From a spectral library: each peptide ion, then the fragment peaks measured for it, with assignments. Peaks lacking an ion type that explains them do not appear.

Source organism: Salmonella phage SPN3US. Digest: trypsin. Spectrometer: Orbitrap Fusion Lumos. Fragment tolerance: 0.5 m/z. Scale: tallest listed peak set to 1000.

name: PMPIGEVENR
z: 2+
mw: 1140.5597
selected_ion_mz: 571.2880
moz: [104.12, 175.16, 201.16, 211.17, 229.13, 272.15, 289.20, 326.17, 418.26, 457.22, 496.30, 517.25, 522.82, 625.35, 646.28, 686.24, 703.32, 704.40, 816.38, 817.34, 895.43, 896.39, 913.40, 914.39, 1044.44]
intensity: [20, 73, 550, 135, 232, 25, 117, 28, 38, 397, 25, 113, 45, 21, 49, 22, 810, 62, 247, 23, 26, 43, 1000, 112, 50]
ann: ["imm M", "y1", "a2", "b2-H2O", "b2", "y2-NH3", "y2", "b3", "y3", "y8^2", "b5", "y4", "y9^2", "b6", "y5", "y6-NH3", "y6", "y6+i", "y7", "y7+i", "y8-H2O", "y8-NH3", "y8", "y8+i", "y9"]
Confidence: 99%

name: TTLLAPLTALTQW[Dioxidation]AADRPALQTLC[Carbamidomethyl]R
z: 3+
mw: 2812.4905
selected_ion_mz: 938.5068
moz: [157.10, 175.21, 185.06, 203.13, 298.27, 316.24, 411.26, 429.17, 482.30, 500.29, 579.24, 660.40, 686.45, 859.69, 966.79, 1002.36, 1052.88, 1109.26, 1114.65, 1157.91]
intensity: [84, 173, 313, 124, 598, 346, 93, 118, 157, 108, 76, 89, 71, 70, 154, 81, 198, 89, 117, 1000]
ann: ["y1-H2O", "y1", "b2-H2O", "b2", "b3-H2O", "b3", "b4-H2O", "b4", "b5-H2O", "b5", "b6-H2O", "y5-NH3", "y12^2", "y14^2", "y16^2", "y17^2", "y18^2", "y19^2", "y9", "y20^2"]
Confidence: 85%

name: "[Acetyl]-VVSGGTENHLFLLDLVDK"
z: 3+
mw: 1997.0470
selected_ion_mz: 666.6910
moz: [110.25, 114.19, 120.20, 147.28, 213.21, 241.23, 262.15, 300.26, 328.23, 361.18, 474.27, 589.34, 592.28, 702.39, 768.35, 807.42, 836.01, 879.53, 929.13, 962.46, 1075.57]
intensity: [264, 721, 379, 222, 992, 253, 417, 117, 128, 153, 202, 127, 124, 108, 100, 126, 200, 1000, 146, 203, 106]
ann: ["imm H", "a1", "imm F", "y1", "a2", "b2", "y2", "a3", "b3", "y3", "y4", "y5", "b11^2", "y6", "b8-H2O", "y14^2", "y15^2", "y16^2", "y17^2", "y8", "y9"]
Confidence: 90%